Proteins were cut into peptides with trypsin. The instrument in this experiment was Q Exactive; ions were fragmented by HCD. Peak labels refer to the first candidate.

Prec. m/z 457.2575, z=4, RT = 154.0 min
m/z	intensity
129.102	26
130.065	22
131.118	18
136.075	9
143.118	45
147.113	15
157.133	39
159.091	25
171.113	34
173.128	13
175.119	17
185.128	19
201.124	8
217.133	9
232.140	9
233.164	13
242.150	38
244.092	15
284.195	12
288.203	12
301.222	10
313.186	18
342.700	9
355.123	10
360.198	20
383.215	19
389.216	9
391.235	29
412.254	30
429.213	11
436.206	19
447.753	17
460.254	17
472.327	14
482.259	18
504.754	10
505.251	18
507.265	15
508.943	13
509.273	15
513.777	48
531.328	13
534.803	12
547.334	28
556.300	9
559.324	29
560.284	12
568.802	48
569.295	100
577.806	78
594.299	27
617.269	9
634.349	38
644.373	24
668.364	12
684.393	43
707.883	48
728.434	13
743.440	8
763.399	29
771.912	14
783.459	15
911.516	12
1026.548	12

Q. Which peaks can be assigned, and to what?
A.
  147.113 y1
  391.235 y3
  547.334 y4
  684.393 y5
  342.700 y5(2+)
  783.459 y6
  911.516 y7
  1026.548 y8
  513.777 y8(2+)
  577.806 y9(2+)
  634.349 y10(2+)
  707.883 y11(2+)
  771.912 y12(2+)
  171.113 b2
  284.195 b3
  412.254 b4
  559.324 b5
  129.102 y1-H2O
  447.753 y7-NH3(2+)
  568.802 y9-H2O(2+)
  569.295 y9-NH3(2+)
  763.399 y12-NH3(2+)
  143.118 a2
  531.328 a5
  157.133 int. AL-CO
  185.128 int. AL
  242.150 int. LQ
  244.092 int. QD
  313.186 int. ALQ
  389.216 int. LQF
  460.254 int. ALQF

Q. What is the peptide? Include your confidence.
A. VALQFLQDQVHRPFK [0.99]